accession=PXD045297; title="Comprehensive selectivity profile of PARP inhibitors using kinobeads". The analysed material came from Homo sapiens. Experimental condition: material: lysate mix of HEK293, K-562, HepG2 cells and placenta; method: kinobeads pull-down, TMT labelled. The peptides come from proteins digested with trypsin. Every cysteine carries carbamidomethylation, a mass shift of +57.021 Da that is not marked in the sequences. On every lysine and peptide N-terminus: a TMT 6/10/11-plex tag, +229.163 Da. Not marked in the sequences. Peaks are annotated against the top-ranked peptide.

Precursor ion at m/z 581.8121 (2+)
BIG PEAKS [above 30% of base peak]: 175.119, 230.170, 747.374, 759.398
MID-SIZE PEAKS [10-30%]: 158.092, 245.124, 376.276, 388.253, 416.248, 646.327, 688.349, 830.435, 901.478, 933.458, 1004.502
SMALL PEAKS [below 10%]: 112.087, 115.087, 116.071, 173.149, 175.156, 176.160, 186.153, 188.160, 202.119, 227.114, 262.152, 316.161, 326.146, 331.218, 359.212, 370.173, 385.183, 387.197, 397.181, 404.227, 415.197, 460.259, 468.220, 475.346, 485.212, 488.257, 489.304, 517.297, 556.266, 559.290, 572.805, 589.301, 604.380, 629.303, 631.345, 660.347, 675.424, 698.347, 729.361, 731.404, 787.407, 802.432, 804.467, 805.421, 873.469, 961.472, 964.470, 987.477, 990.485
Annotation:
175.119  y1
262.152  y2
404.227  y4
589.301  y7
646.327  y8
747.374  y9
416.248  b1
517.297  b2
631.345  b4
759.398  b6
830.435  b7
901.478  b8
158.092  y1-NH3
245.124  y2-NH3
316.161  y3-NH3
387.197  y4-NH3
629.303  y8-NH3
729.361  y9-H2O
388.253  a1
489.304  a2
731.404  a6
572.805  p-H2O++
112.087  R-NH3 immonium
230.170  whole tag
Assignment: WTGGGAAASR (secure)
Modifications: only the fixed ones
Chemical formula: C47[13C]4H80N15[15N]O15
Explained intensity: 64%
Backbone bonds with an ion: 8 of 9
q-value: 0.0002
From protein: Protease 1 (P15636)
Location: 439-448
Observed mass: 1161.610 Da
Termini: one end was not made by the enzyme
Order taken from the database: G5-A6